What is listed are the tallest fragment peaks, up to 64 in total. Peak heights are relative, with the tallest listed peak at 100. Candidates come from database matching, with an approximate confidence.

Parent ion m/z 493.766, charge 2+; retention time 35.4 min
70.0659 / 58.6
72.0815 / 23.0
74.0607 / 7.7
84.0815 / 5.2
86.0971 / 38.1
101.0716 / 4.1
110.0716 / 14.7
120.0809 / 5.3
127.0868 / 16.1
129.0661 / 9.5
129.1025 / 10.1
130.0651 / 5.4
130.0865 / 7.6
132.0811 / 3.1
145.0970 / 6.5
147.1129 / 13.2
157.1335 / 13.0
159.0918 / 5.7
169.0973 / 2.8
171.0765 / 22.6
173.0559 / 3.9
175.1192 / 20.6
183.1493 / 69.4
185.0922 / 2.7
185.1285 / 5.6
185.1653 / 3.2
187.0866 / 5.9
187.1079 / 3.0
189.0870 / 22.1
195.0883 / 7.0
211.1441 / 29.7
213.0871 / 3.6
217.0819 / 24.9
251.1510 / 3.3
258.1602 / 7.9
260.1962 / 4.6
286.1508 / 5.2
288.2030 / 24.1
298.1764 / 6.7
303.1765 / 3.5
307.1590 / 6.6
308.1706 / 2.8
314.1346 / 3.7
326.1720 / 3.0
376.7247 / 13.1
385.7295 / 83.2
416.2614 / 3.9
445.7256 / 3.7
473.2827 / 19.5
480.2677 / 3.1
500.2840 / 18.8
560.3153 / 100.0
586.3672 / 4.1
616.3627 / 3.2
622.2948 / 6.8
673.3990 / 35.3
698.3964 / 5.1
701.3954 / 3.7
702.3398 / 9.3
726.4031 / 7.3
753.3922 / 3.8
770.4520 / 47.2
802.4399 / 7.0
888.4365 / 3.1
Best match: TDPLSGLQR
How sure: 0.99
Competing matches: none close
Calculated monoisotopic mass: 985.5193 Da; Backbone bonds with an ion: 7 of 8; Precursor neutral mass: 985.517 Da; Stretches of unproven order: T1-D2
Peak identities:
- 70.0659: imm. P
- 74.0607: a1
- 86.0971: imm. L/I
- 101.0716: imm. Q
- 175.1192: y1
- 183.1493: internal PL-CO
- 185.0922: internal DP-CO
- 189.0870: a2
- 211.1441: internal PL
- 213.0871: internal DP
- 217.0819: b2
- 286.1508: y2-NH3
- 298.1764: internal PLS
- 303.1765: y2
- 314.1346: b3
- 326.1720: internal DPL
- 376.7247: y7-H2O^2
- 385.7295: y7^2
- 416.2614: y3
- 473.2827: y4
- 560.3153: y5
- 673.3990: y6
- 770.4520: y7

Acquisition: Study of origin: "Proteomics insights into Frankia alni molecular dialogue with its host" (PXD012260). Species of origin: Frankia alni ACN14a. Experimental condition: strain: ACN14a. The sample was digested using trypsin. Acquisition instrument: Q Exactive.